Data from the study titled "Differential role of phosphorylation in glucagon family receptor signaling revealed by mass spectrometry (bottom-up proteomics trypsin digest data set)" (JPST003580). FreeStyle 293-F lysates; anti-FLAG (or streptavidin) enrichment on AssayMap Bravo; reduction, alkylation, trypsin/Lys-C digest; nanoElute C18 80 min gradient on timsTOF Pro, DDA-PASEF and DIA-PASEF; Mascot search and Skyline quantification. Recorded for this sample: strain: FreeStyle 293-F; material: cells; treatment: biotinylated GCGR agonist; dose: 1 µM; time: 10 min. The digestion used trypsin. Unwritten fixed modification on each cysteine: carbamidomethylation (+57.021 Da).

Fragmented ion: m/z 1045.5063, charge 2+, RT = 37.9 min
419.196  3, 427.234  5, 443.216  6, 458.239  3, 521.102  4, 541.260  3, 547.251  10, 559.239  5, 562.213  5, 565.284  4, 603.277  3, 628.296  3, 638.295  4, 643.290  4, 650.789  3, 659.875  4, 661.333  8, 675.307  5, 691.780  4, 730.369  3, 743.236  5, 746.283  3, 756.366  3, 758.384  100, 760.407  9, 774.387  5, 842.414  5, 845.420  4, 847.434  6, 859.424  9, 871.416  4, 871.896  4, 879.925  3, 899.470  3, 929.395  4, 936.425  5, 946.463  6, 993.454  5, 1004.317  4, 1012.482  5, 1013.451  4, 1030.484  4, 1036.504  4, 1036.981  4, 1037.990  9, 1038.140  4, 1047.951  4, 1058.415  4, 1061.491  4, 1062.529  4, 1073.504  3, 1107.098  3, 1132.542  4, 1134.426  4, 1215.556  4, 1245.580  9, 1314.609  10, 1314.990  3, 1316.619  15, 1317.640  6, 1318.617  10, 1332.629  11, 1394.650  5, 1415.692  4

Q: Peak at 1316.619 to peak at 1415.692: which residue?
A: The residue matching the gap of 99.073 is valine (V), residue mass 99.068.

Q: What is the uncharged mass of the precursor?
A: 2088.998 Da, from (m/z − 1.00728) × 2.

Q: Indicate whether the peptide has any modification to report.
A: No, none to report.

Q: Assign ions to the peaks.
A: 661.333 y5 | 758.384 y6 | 859.424 y7 | 946.463 y8 | 1245.580 y11 | 1316.619 y12 | 1415.692 y13 | 879.925 y17++ | 419.196 b4 | 547.251 b5 | 675.307 b7 | 774.387 b8 | 845.420 b9 | 1030.484 b11 | 1332.629 b14 | 842.414 y7-NH3 | 871.416 y17-NH3++ | 936.425 y18-H2O++ | 756.366 b8-H2O | 1012.482 b11-H2O | 1314.609 b14-H2O | 1036.504 precursor-H2O++ | 1036.981 precursor-NH3++

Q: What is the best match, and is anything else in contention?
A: LSMSQGAVANANSTPPPYER
How sure: confident, 99%